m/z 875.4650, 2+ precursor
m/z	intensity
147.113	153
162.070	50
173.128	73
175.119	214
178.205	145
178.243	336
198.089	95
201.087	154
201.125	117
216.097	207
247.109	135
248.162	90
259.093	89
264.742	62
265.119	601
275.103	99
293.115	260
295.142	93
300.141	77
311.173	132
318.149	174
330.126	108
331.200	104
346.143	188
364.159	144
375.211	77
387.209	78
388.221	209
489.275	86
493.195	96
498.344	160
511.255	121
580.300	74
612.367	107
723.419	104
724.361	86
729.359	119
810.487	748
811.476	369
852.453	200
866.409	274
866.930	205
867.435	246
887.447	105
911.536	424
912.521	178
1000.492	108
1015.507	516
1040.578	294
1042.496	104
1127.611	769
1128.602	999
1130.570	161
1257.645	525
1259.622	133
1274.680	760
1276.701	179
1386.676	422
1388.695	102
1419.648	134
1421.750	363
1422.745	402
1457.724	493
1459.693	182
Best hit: GASLFFSETPTNPLIR, 99%
Theoretical neutral mass: 1748.9097 Da; Mass error: +3.3 ppm; Backbone bonds with an ion: 9 of 15; Source protein: Uncharacterized protein (I4F81_001118, A0ACC3BKR7); Observed mass: 1748.915 Da; Termini: one end was not made by the enzyme; Stretches of unproven order: G1-S3, P10-N12, P13-I15
Identified fragments: 175.119 -> y_1; 198.089 -> b_3-H2O; 216.097 -> b_3; 311.173 -> b_4-H2O; 498.344 -> y_4; 810.487 -> y_7; 911.536 -> y_8; 1040.578 -> y_9; 1127.611 -> y_10; 1257.645 -> y_11-NH3; 1274.680 -> y_11; 1421.750 -> y_12; 1422.745 -> y_12 isotope

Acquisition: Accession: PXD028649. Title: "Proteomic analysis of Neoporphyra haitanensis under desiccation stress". organism=Pyropia haitanensis. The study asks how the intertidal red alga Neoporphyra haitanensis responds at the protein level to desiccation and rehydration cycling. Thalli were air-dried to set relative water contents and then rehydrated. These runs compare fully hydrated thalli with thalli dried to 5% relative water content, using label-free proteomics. The sample was digested using trypsin. The peptide ions were fragmented by HCD; the mass spectrometer was Orbitrap Fusion Lumos.